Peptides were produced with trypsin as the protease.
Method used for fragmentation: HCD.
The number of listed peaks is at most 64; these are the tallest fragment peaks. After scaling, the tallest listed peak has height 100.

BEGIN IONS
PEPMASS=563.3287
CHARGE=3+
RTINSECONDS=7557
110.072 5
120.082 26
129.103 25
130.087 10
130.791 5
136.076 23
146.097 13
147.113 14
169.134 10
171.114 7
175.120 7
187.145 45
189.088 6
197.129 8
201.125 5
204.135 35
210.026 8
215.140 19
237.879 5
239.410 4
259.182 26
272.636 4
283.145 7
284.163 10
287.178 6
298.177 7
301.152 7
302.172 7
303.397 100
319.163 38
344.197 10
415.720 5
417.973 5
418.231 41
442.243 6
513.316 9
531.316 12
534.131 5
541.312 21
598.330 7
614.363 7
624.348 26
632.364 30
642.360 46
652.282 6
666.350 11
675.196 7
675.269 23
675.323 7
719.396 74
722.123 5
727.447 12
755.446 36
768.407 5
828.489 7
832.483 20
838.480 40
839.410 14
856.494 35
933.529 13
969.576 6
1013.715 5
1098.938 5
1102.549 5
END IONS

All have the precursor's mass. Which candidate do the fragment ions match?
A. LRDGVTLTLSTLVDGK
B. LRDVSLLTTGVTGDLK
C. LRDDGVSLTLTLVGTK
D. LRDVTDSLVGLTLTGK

A fits best.

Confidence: 99%
Explained peaks: y(1)-H2O at 129.103; y(1)-NH3 at 130.087; y(1) at 147.113; TL-CO internal at 187.145; ST internal at 189.088; TL-H2O internal at 197.129; VT internal at 201.125; y(2) at 204.135; TL internal at 215.140; TLS-H2O internal at 284.163; y(3)-H2O at 301.152; TLS internal at 302.172; y(3) at 319.163; y(4) at 418.231; b(4) at 442.243; a(5) at 513.316; y(5) at 531.316; b(5) at 541.312; a(6) at 614.363; b(6)-H2O at 624.348; y(6) at 632.364; b(6) at 642.360; y(7) at 719.396; a(7) at 727.447; b(7) at 755.446; y(8) at 832.483; b(8)-H2O at 838.480; b(8) at 856.494; y(9) at 933.529; b(9) at 969.576